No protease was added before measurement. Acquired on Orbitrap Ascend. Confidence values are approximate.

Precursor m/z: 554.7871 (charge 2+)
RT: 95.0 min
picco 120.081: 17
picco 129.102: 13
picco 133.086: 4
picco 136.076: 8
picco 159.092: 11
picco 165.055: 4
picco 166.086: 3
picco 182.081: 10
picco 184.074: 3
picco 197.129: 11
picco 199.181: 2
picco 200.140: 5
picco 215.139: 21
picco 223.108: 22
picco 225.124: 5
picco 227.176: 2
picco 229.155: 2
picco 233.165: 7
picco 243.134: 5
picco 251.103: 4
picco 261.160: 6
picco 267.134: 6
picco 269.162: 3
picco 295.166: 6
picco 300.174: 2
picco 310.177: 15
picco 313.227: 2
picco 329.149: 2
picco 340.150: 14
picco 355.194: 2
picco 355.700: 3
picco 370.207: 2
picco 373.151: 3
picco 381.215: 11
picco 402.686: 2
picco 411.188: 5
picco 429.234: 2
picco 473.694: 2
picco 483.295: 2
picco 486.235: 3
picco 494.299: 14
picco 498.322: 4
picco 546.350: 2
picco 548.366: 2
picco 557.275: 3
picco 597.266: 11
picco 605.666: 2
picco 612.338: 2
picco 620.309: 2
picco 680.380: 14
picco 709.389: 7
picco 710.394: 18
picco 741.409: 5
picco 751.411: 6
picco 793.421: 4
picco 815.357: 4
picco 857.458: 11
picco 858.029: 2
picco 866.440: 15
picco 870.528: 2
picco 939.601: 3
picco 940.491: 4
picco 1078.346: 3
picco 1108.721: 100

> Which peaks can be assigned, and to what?
- 182.081: y1
- 310.177: y2
- 381.215: y3
- 494.299: y4
- 680.380: y5
- 751.411: y6
- 866.440: y7
- 243.134: b2
- 225.124: b2-H2O
- 340.150: b3-H2O
- 411.188: b4-H2O
- 597.266: b5-H2O
- 215.139: a2
- 373.151: internal DAW
- 486.235: internal LDAW
- 136.076: imm(Y)
- 159.092: imm(W)

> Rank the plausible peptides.
ELDAWLAKY
Probability correct: 99%
Other contenders: none
Probable co-eluting peptide: SYFPEITHI/2 at m/z 553.78, with b2 251.103, y2 269.162, y3 370.207, y4 483.295, y5 612.338, y6 709.389